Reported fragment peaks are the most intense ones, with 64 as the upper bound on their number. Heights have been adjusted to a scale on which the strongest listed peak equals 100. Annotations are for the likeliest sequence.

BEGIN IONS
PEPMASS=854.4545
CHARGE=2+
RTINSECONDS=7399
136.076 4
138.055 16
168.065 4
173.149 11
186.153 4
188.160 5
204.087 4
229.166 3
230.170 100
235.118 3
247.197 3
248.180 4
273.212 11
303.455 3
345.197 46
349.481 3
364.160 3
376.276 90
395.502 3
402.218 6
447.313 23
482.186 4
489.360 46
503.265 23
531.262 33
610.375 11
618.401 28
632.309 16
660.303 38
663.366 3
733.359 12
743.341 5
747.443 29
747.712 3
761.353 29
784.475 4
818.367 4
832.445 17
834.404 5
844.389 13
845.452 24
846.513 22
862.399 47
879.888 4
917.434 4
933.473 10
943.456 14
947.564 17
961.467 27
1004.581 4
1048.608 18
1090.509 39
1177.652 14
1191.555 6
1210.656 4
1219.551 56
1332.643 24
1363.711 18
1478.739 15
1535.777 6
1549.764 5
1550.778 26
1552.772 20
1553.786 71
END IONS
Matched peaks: 376.28 = y1 +K[+229.1629] | 489.36 = y2 +I | 618.40 = y3 +E | 747.44 = y4 +E | 846.51 = y5 +V | 947.56 = y6 +T | 1048.61 = y7 +T | 1177.65 = y8 +E | 1363.71 = y10 +GE | 345.20 = b1 +[+229.1629]-D | 402.22 = b2 +G | 531.26 = b3 +E | 660.30 = b4 +E | 761.35 = b5 +T | 862.40 = b6 +T | 961.47 = b7 +V | 1090.51 = b8 +E | 1219.55 = b9 +E | 1332.64 = b10 +I | 743.34 = b5-H2O | 844.39 = b6-H2O | 943.46 = b7-H2O | 503.27 = a3 | 632.31 = a4 | 733.36 = a5 | 834.40 = a6 | 933.47 = a7 | 1191.56 = a9 | 845.45 = parent-H2O 2+ | 230.17 = tag ion
Possible peptides:
  [+229.1629]-DGEETTVEEIK[+229.1629] (confidence 99%)
Chemical formula: C67[13C]8H124N14[15N]2O28
Theoretical neutral mass: 1706.8980 Da
Intensity explained: 73%
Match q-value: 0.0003
Order not fixed by the main ion series: none

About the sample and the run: This one is from Homo sapiens. Proteogenomic study of lung adenocarcinoma in never-smokers lacking EGFR and ALK alterations, integrating genome, transcriptome and TMT-based proteome and phosphoproteome of tumors and adjacent normal tissue. Tumors were classified into proliferation, immune, angiogenesis and metabolism subgroups with distinct outcomes. Each run is one high-pH fraction of a TMT 10-plex set mixing several patients' samples. Sample conditions: material: lung tissue; clinical group: never-smoker lung adenocarcinoma without EGFR or ALK alteration; extract: tryptic peptides, high-pH reversed-phase fraction, global proteome; fraction: 22. Protein digestion was performed with trypsin. Note that the data were acquired on Q Exactive with HCD fragmentation.